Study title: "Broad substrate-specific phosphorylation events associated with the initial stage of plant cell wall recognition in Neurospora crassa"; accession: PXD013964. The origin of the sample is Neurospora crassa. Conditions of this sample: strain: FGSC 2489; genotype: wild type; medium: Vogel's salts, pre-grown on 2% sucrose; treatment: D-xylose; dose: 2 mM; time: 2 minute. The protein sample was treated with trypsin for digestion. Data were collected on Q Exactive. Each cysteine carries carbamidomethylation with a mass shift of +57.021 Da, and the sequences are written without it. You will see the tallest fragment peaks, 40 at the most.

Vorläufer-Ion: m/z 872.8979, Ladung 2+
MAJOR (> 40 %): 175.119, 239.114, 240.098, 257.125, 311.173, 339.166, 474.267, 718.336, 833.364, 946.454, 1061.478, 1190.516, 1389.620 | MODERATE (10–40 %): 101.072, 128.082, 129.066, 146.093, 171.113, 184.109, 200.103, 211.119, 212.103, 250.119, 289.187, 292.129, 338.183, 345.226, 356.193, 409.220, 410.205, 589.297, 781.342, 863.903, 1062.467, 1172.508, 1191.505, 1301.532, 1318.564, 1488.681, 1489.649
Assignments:
m/z 175.119: y1 +R
m/z 345.226: y3 +AV
m/z 474.267: y4 +E
m/z 589.297: y5 +D
m/z 718.336: y6 +E
m/z 833.364: y7 +D
m/z 946.454: y8 +I
m/z 1061.478: y9 +D
m/z 1190.516: y10 +E
m/z 1318.564: y11 +Q
m/z 1389.620: y12 +A
m/z 1488.681: y13 +V
m/z 257.125: b2 +QQ
m/z 356.193: b3 +V
m/z 1172.508: y10-18
m/z 239.114: b2-18
m/z 240.098: b2-17
m/z 338.183: b3-18
m/z 339.166: b3-17
m/z 409.220: b4-18
m/z 410.205: b4-17
m/z 781.342: b7-18
m/z 101.072: a1
m/z 863.903: precursor-18^2
m/z 171.113: internal-VA
m/z 200.103: internal-AQ
ID: QQVAQEDIDEDEAVR
Assignment confidence: very high
Modified residues: none; Monoisotopic mass: 1743.7911 Da; Mass error: -5.7 ppm; Share of listed intensity explained: 79%; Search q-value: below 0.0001; Protein: DUF7721 domain-containing protein (NCU00903, Q7SCV3); Position in protein: 203-217; Organism: Neurospora crassa; Order not fixed by the main ion series: A13-V14